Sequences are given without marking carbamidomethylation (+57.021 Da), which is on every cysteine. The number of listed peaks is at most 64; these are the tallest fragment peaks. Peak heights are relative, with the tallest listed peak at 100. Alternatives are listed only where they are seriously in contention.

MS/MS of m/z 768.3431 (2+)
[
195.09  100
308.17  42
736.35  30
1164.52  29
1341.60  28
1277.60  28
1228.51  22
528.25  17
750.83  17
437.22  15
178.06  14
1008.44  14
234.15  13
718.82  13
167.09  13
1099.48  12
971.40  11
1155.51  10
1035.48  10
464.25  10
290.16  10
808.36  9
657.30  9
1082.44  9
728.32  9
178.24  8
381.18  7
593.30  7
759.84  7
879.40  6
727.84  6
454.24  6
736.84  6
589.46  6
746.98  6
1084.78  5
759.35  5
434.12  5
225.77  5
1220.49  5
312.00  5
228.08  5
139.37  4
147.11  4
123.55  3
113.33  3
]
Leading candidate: GHLEQNEAEFM(ox)SK, probability 99%
Modified residues: oxidation on M11 | Formula: C64H98N18O24S | Theoretical neutral mass: 1534.6722 Da | Intensity explained: 76% | Backbone bonds with an ion: 9 of 12 | Organism: Caenorhabditis elegans | Observed mass: 1534.672 Da | Stretches of unproven order: G1-H2, Q5-E7
Annotated peaks: y1 at 147.11, a2 at 167.09, b2 at 195.09, y2 at 234.15, b3-18 at 290.16, b3 at 308.17, y3 at 381.18, b4 at 437.22, y4-64 at 464.25, y4 at 528.25, y5-64 at 593.30, precursor-64^2 at 736.35, precursor-18^2 at 759.35, precursor-17^2 at 759.84, b7 at 808.36, b8 at 879.40, b9 at 1008.44, y9-64 at 1035.48, y9-17 at 1082.44, y9 at 1099.48, b10 at 1155.51, y10-64 at 1164.52, y10 at 1228.51, y11-64 at 1277.60, y11 at 1341.60

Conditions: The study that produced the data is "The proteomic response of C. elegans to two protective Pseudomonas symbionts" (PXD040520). In terms of species, the sample is from Caenorhabditis elegans. Conditions of this sample: material: whole body; genotype: wild type; treatment: Escherichia coli OP50 (control); time: 12 h post L4 (young adult); medium: peptone-free medium plates. Digested with trypsin. Fragmentation was carried out by HCD, with Orbitrap Fusion Lumos as the instrument.